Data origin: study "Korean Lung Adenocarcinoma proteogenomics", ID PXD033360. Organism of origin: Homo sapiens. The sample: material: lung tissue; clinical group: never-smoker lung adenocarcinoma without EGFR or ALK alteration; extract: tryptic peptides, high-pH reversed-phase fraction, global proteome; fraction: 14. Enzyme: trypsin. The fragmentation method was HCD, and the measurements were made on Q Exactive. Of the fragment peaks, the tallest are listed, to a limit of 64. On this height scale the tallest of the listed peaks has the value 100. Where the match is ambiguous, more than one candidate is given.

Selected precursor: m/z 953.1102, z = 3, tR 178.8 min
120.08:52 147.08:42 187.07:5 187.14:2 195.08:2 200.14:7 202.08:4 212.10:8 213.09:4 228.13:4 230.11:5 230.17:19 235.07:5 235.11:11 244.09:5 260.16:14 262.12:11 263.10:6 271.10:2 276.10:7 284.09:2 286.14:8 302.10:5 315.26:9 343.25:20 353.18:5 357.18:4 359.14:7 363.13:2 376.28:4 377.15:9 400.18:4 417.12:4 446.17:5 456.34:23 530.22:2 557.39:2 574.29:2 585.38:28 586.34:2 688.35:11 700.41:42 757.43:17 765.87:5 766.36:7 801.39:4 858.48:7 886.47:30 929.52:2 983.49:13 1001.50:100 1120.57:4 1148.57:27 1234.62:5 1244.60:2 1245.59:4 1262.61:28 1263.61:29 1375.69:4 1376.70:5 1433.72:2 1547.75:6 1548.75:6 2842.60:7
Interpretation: (tmt)-LLEDGEDFNLGDALDSSNSM(ox)QTIQ, probability 0.99
Modified residues: a TMT 6/10/11-plex tag on the N-terminus and oxidation on M20 | Monoisotopic mass: 2856.3174 Da | Backbone bonds with an ion: 13 of 23 | Neutral mass: 2856.309 Da | Specificity: one end was not made by the enzyme | Order not shown by the fragments: G11-D12, A13-T22
Fragment ions:
120.08 52 Imm-F
147.08 42 y(1)
187.07 5 int. GE
187.14 2 unknown
195.08 2 unknown
200.14 7 int. NL-CO
202.08 4 int. SN
212.10 8 int. QT-H2O
213.09 4 unknown
228.13 4 int. NL
230.11 5 int. QT
230.17 19 tag ion
235.07 5 int. SM(ox)
235.11 11 int. DF-CO
244.09 5 int. GDA
260.16 14 y(2)
262.12 11 int. FN
263.10 6 int. DF
271.10 2 unknown
276.10 7 int. M(ox)Q
284.09 2 int. EDG-H2O
286.14 8 int. LGD
302.10 5 int. EDG
315.26 9 a(1)
343.25 20 b(1)
353.18 5 unknown
357.18 4 int. LGDA
359.14 7 unknown
363.13 2 int. SM(ox)Q
376.28 4 unknown
377.15 9 int. DFN
400.18 4 int. NLGD
417.12 4 int. DGED
446.17 5 unknown
456.34 23 b(2)
530.22 2 unknown
557.39 2 a(3)
574.29 2 unknown
585.38 28 b(3)
586.34 2 unknown
688.35 11 unknown
700.41 42 b(4)
757.43 17 b(5)
765.87 5 unknown
766.36 7 unknown
801.39 4 unknown
858.48 7 a(6)
886.47 30 b(6)
929.52 2 unknown
983.49 13 b(7)-H2O
1001.50 100 b(7)
1120.57 4 a(8)
1148.57 27 b(8)
1234.62 5 a(9)
1244.60 2 b(9)-H2O
1245.59 4 b(9)-NH3
1262.61 28 b(9)
1263.61 29 b(9) 13C
1375.69 4 b(10)
1376.70 5 b(10) 13C
1433.72 2 unknown
1547.75 6 b(12)
1548.75 6 b(12) 13C
2842.60 7 unknown